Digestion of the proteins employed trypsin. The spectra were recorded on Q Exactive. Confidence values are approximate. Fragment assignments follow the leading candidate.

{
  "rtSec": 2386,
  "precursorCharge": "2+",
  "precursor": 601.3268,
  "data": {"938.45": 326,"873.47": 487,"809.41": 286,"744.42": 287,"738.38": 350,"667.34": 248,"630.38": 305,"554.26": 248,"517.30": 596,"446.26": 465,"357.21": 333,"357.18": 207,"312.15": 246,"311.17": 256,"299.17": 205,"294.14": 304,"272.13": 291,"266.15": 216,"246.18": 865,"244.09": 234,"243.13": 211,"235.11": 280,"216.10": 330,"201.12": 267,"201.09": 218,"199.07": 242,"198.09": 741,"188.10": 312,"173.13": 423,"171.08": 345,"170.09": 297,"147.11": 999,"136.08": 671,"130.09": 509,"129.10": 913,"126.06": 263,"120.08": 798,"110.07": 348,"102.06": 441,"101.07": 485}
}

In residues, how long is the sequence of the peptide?
Its length is 11 residues.

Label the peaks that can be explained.
- a1, 101.07
- imm E, 102.06
- y1-H2O, 129.10
- y1-NH3, 130.09
- y1, 147.11
- int SI-CO, 173.13
- a2, 188.10
- b2-H2O, 198.09
- b2-NH3, 199.07
- int AE, 201.09
- int SI, 201.12
- b2, 216.10
- int IE, 243.13
- int EN, 244.09
- y2, 246.18
- int AAE, 272.13
- int NLA, 299.17
- b3-H2O, 311.17
- b3-NH3, 312.15
- int IEN, 357.18
- y3-H2O, 357.21
- y4, 446.26
- y5, 517.30
- b5-H2O, 554.26
- y6, 630.38
- b6-H2O, 667.34
- b7-H2O, 738.38
- y7, 744.42
- b8-H2O, 809.41
- y8, 873.47
- b9-H2O, 938.45

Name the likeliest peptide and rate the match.
  QSIENLAAEVK - 99%

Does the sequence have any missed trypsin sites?
No missed sites.